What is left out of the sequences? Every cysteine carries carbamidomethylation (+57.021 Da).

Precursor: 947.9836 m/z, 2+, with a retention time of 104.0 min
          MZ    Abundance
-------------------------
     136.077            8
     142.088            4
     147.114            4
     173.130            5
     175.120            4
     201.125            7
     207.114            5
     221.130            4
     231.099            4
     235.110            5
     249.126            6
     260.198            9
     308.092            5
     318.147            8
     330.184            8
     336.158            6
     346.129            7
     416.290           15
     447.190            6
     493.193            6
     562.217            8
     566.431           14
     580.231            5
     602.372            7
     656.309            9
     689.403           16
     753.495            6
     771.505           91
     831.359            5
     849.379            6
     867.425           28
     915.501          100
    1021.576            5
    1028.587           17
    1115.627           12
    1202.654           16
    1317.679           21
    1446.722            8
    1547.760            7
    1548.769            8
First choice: ISFTEDSSLPESWGVLK, secure
Matched intensity: 61%
Bond coverage: 13 of 16
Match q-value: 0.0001
From protein: Secreted protein, putative (IscW_ISCW015203, B7QNY5)
Protein positions: 185-201
Species: Ixodes scapularis
Neutral mass: 1893.953 Da
Order not shown by the fragments: I1-S2, P10-E11, G14-V15
Peaks accounted for: 147.114 [y1+], 260.198 [y2+], 416.290 [y4+], 602.372 [y5+], 689.403 [y6+], 915.501 [y8+], 1028.587 [y9+], 1115.627 [y10+], 1202.654 [y11+], 1317.679 [y12+], 1446.722 [y13+], 1547.760 [y14+], 201.125 [b2+], 330.184 [b3-H2O+], 173.130 [a2+], 207.114 [int(SF-CO)], 221.130 [int(FT-CO)], 231.099 [int(TE)], 235.110 [int(SF)], 249.126 [int(FT)], 318.147 [int(SFT-H2O)], 336.158 [int(SFT)], 346.129 [int(TED)], 656.309 [int(PESWGV)], 1548.769 [y14+ 13C]

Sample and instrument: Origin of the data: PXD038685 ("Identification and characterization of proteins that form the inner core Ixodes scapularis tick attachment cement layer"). Organisms in this study: Ixodes scapularis and Oryctolagus cuniculus. The proteins had been digested by trypsin. Instrument for these spectra: Q Exactive HF.